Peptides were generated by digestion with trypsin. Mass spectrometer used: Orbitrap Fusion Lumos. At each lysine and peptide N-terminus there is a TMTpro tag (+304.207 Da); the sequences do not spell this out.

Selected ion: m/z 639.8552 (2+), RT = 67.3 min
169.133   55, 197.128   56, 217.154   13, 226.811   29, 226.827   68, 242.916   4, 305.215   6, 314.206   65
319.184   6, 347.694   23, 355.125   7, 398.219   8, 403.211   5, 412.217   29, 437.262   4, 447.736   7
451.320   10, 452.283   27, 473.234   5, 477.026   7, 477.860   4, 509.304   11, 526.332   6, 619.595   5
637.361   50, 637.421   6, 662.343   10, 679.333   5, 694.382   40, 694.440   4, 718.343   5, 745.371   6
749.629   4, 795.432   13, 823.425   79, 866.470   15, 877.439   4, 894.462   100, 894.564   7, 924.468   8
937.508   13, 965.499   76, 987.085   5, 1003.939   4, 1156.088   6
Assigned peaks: 217.154 is y2 | 314.206 is y3 | 452.283 is b1 | 509.304 is b2 | 637.361 is b3 | 694.382 is b4 | 823.425 is b5 | 894.462 is b6 | 965.499 is b7 | 877.439 is b6-NH3 | 795.432 is a5 | 866.470 is a6 | 937.508 is a7 | 169.133 is int. PV-CO | 197.128 is int. PV | 305.215 is whole tag
Call: FGQGEAAPVV (prob. 0.99)
Elemental formula: C52[13C]7H92N12[15N]2O17
Mass error: +1.4 ppm
Intensity explained: 68%
Backbone bonds with an ion: 8 of 9
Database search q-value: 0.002
Cleavage: one end was not made by the enzyme
Residues the ladder does not order: none